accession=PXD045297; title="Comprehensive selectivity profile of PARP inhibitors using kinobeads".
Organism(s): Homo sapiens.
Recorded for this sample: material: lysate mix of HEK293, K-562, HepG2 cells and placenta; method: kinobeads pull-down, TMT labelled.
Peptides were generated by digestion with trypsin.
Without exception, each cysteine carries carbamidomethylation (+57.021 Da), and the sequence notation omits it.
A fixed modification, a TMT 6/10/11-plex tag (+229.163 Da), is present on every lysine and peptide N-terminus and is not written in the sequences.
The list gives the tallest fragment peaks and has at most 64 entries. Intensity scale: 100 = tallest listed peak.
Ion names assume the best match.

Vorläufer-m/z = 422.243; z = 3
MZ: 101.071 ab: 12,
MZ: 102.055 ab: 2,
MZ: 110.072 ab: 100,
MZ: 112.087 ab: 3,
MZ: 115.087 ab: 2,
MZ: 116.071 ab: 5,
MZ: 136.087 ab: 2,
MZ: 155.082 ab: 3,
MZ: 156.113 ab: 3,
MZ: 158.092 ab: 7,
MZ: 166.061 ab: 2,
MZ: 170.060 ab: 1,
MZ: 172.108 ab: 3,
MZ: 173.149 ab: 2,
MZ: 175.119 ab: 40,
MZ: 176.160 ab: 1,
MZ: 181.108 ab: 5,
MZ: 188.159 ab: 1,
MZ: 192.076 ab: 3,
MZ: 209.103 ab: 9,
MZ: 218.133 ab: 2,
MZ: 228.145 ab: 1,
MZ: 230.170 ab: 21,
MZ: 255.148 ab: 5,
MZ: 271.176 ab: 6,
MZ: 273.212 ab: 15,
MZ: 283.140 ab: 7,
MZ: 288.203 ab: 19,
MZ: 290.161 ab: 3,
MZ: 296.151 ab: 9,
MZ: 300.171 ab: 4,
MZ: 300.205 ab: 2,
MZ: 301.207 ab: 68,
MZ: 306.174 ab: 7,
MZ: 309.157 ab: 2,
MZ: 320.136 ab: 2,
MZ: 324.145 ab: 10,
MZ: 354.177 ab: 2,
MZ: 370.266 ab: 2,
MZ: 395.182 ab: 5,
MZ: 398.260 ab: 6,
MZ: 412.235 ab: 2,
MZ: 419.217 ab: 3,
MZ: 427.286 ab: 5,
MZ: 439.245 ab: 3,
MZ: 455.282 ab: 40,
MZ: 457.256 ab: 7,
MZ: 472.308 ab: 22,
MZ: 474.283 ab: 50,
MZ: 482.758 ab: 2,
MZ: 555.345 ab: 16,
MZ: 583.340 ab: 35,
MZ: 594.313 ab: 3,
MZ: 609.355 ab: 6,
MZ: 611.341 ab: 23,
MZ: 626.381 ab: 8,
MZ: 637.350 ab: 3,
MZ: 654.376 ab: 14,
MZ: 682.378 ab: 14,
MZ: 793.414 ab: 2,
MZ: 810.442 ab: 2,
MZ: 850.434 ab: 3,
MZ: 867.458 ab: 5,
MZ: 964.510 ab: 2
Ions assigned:
175.119,y1+ +R
288.203,y2+ +L
474.283,y3+ +W
611.341,y4+ +H
306.174,y4++
682.378,y5+ +A
810.442,y6+ +Q
867.458,y7+ +G
964.510,y8+ +P
482.758,y8++
301.207,b1+ +A
398.260,b2+ +P
455.282,b3+ +G
583.340,b4+ +Q
654.376,b5+ +A
158.092,y1-NH3+
271.176,y2-NH3+
457.256,y3-NH3+
594.313,y4-NH3+
793.414,y6-NH3+
850.434,y7-NH3+
637.350,b5-NH3+
273.212,a1+
370.266,a2+
427.286,a3+
555.345,a4+
626.381,a5+
155.082,int(PG)
181.108,int(AH-CO)
209.103,int(AH)
283.140,int(PGQ)
296.151,int(HW-CO)
300.171,int(WL)
324.145,int(HW)
354.177,int(PGQA)
395.182,int(AHW)
101.071,imm Q
110.072,imm H
112.087,imm R-NH3
230.170,intact tag
Peptide call: APGQAHWLR, probability 99%
Mods: only the fixed ones | Molecular formula: C55[13C]4H90N17[15N]O13 | Explained intensity: 88% | Bonds covered: 8 of 8 | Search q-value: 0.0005 | Protein match: Ephrin type-B receptor 4 (EPHB4, P54760) | Position in protein: 66-74 | Species: Homo sapiens